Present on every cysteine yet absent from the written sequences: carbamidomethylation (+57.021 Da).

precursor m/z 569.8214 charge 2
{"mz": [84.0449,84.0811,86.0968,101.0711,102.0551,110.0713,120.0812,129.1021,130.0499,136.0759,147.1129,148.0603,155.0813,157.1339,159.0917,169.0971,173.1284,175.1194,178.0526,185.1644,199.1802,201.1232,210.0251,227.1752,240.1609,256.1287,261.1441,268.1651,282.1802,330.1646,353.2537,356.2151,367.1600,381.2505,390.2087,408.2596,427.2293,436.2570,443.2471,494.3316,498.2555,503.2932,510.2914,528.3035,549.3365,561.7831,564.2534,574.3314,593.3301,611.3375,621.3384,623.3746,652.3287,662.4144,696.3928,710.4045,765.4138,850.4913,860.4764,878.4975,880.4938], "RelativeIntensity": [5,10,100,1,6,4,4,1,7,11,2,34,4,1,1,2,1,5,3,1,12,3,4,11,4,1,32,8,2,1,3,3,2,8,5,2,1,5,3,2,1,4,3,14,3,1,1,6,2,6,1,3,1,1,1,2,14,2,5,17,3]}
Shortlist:
* LLESPAPGIIE, 0.99
Mods: none
Formula: C52H87N11O17
Calculated monoisotopic mass: 1137.6281 Da
Precursor mass error: +0.1 ppm
Share of listed intensity explained: 74%
Protein: ATP synthase subunit alpha (atpA, P27179)
Location: 129-139
Taxon: Synechocystis sp.
Precursor neutral mass: 1137.628 Da
Labelled peaks:
immonium E-H2O	84.0449
immonium L/I	86.0968
immonium E	102.0551
y1-H2O	130.0499
y1	148.0603
int(PG)	155.0813
int(PA)	169.0971
a2	199.1802
b2	227.1752
int(SPA)	256.1287
y2	261.1441
int(PGI)	268.1651
int(LES)	330.1646
b3	356.2151
int(PGII)	381.2505
int(PAPGI)	436.2570
b4	443.2471
y5-H2O	510.2914
y5	528.3035
int(PAPGII)	549.3365
b6-H2O	593.3301
b6	611.3375
y7	696.3928
b8	765.4138
b9	878.4975

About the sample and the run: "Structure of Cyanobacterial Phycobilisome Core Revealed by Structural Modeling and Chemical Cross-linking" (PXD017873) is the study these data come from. Organism of origin: Synechocystis sp. PCC 6803 substr. GT-S. Conditions of this sample: treatment: BS3 chemical cross-linking. The protease here was trypsin. Acquired on Q Exactive HF.